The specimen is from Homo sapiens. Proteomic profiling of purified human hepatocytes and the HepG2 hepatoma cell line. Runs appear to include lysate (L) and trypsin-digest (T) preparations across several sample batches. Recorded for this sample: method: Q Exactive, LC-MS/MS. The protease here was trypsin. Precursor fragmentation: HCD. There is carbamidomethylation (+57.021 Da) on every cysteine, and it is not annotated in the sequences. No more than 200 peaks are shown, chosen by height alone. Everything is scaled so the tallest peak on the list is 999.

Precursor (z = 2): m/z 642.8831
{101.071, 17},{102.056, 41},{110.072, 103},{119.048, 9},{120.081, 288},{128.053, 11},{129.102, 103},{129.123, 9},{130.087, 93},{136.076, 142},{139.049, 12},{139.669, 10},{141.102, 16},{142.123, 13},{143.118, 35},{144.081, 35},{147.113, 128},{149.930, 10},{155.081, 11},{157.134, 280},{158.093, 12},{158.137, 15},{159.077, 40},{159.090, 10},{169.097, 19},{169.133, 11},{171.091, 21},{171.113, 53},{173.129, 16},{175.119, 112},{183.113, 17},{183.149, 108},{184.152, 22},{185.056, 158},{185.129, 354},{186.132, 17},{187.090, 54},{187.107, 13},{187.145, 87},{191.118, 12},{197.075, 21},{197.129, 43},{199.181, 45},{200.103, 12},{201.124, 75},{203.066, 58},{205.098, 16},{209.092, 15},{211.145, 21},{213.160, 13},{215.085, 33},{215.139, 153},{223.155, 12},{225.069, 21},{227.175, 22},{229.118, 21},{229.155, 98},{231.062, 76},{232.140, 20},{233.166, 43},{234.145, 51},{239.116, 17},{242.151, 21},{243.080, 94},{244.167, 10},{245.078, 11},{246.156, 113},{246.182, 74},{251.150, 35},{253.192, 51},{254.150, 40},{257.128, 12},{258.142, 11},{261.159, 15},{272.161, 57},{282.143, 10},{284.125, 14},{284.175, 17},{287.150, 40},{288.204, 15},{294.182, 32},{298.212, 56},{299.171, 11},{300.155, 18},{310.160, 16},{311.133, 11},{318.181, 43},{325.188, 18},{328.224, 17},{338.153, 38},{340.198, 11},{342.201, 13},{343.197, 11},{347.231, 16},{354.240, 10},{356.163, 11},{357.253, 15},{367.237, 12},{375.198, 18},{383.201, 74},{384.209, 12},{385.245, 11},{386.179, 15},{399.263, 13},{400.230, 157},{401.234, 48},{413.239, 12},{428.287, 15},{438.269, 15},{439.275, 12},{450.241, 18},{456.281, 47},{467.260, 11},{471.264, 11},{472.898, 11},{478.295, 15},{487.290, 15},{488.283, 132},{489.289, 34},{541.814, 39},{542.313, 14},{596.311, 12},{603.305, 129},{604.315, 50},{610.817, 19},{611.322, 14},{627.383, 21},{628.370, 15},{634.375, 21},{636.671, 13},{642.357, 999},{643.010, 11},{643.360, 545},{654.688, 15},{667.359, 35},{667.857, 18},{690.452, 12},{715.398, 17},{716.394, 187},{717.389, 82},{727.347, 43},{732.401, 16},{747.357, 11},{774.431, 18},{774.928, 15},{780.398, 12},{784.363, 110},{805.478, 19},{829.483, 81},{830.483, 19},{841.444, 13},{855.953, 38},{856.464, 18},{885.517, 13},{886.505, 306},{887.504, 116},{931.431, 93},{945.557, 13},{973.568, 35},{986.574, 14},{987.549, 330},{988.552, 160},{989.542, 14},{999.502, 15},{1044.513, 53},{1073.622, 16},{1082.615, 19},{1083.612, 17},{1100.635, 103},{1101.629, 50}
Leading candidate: ALLTGLLDLQ[Deamidated]AR
Confidence: 99%
Modified residues: deamidation on Q10
Precursor error: +5.2 ppm
Intensity explained: 32%
Cleavages seen: 10 of 11
Source protein: 4-aminobutyrate aminotransferase, mitochondrial (ABAT, P80404)
Location: 414-425
Ions assigned: 175.119 y1 +R | 246.156 y2 +A | 375.198 y3 +Q[Deamidated] | 488.283 y4 +L | 603.305 y5 +D | 716.394 y6 +L | 829.483 y7 +L | 886.505 y8 +G | 987.549 y9 +T | 1100.635 y10 +L | 185.129 b2 +AL | 298.212 b3 +L | 399.263 b4 +T | 456.281 b5 +G | 158.093 y1-NH3 | 1082.615 y10-H2O | 541.814 y10-H2O²⁺ | 438.269 b5-H2O | 157.134 a2 | 428.287 a5 | 254.150 internal LTG-H2O | 272.161 internal LTG | 328.224 internal LLT | 342.201 internal LLD | 385.245 internal LLTG | 158.137 a2 M+1 | 186.132 b2 M+1 | 489.289 y4 M+1 | 542.313 y10-H2O²⁺ M+1 | 830.483 y7 M+1 | 887.504 y8 M+1 | 988.552 y9 M+1 | 1083.612 y10-H2O M+1 | 1101.629 y10 M+1